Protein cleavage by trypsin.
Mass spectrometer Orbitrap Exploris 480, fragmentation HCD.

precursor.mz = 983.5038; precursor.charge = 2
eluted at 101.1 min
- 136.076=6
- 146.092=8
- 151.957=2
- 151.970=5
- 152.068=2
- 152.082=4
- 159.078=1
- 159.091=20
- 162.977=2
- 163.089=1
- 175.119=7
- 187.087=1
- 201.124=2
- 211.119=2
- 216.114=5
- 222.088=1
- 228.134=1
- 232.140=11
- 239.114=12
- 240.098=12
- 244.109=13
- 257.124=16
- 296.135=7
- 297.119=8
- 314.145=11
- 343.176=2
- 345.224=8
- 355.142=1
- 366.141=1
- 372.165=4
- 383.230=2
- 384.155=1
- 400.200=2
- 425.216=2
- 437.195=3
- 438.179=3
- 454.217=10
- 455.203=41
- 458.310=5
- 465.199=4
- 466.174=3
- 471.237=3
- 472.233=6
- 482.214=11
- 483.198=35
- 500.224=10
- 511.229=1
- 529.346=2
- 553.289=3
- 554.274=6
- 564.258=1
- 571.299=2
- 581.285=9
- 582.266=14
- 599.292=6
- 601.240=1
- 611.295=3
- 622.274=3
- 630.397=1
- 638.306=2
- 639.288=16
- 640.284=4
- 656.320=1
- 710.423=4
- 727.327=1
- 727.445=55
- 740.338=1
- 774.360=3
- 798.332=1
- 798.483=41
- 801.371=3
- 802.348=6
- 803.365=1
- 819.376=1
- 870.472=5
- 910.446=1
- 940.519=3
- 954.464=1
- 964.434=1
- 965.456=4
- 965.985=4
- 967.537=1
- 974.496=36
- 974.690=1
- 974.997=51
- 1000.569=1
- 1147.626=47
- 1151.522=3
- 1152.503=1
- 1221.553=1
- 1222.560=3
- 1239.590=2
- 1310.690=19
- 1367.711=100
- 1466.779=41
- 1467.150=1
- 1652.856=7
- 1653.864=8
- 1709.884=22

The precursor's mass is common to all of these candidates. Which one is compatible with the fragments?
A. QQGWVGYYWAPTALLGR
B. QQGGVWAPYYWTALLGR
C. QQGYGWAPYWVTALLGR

Answer: A

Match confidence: 0.99
Interpreted peaks: 136.08 (Imm-Y), 159.09 (Imm-W), 175.12 (y1), 216.11 (int GW-CO), 232.14 (y2), 239.11 (b2-H2O), 240.10 (b2-NH3), 244.11 (int GW), 257.12 (b2), 296.14 (b3-H2O), 297.12 (b3-NH3), 314.15 (b3), 343.18 (int GWV), 345.22 (y3), 372.17 (int QGW), 383.23 (int PTAL), 384.16 (int GYY), 400.20 (int GWVG), 458.31 (y4), 471.24 (int QGWV), 472.23 (a4), 482.21 (b4-H2O), 483.20 (b4-NH3), 500.22 (b4), 529.35 (y5), 571.30 (a5), 581.29 (b5-H2O), 582.27 (b5-NH3), 599.29 (b5), 630.40 (y6), 638.31 (b6-H2O), 639.29 (b6-NH3), 656.32 (b6), 710.42 (y7-NH3), 727.45 (y7), 798.48 (y8), 801.37 (b7-H2O), 802.35 (b7-NH3), 819.38 (b7), 964.43 (b8-H2O), 967.54 (y9-NH3), 974.50 (parent-H2O(2+)), 975.00 (parent-NH3(2+)), 1147.63 (y10), 1221.55 (b10-H2O), 1310.69 (y11), 1367.71 (y12), 1466.78 (y13), 1652.86 (y14), 1653.86 (y14 13C), 1709.88 (y15)